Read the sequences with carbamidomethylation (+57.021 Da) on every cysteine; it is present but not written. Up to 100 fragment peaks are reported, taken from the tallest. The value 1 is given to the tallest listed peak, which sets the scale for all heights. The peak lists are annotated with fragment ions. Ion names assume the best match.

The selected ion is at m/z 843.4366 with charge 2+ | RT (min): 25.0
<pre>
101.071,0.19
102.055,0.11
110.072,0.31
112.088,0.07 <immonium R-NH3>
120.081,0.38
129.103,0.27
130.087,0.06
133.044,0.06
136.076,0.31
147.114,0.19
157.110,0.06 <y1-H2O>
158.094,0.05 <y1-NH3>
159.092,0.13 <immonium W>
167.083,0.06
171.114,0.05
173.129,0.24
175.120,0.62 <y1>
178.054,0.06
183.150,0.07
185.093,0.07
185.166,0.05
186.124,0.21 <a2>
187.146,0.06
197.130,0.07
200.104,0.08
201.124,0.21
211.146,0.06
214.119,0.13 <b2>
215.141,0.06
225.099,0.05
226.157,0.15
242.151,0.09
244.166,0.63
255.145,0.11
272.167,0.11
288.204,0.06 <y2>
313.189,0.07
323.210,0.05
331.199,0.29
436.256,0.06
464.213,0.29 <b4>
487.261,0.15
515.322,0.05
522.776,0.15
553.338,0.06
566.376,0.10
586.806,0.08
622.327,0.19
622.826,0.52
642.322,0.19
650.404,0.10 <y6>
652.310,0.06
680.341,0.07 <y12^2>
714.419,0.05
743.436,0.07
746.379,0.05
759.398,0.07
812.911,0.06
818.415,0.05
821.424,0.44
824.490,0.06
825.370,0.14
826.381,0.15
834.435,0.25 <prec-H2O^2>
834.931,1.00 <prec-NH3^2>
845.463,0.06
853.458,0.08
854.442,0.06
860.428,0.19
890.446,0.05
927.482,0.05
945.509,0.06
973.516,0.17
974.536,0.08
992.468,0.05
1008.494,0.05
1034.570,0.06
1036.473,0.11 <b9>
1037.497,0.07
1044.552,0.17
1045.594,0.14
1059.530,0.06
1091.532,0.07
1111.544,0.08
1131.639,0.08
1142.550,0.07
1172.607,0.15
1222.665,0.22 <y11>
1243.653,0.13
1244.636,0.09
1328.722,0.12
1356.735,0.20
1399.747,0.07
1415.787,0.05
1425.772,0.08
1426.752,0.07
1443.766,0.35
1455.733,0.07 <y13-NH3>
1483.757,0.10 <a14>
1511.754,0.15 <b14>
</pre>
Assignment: NVLDTSWPTPPPALR plus a sodium ion in place of a proton (+21.982 Da), site not determined
Probability correct: 90%
Organism: Mus musculus

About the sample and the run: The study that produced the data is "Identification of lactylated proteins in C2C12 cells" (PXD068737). The sample was sourced from Mus musculus. The study examines a lactate-responsive subtype of mitochondria-derived vesicles in mouse C2C12 muscle cells. Cells treated with lactate were lysed and lactylated proteins were enriched by immunoprecipitation with an anti-lactyl-lysine antibody and identified by LC-MS/MS. A single immunoprecipitation run is deposited. The digest was prepared with trypsin. Fragment spectra were generated by HCD and measured on Orbitrap Exploris 480.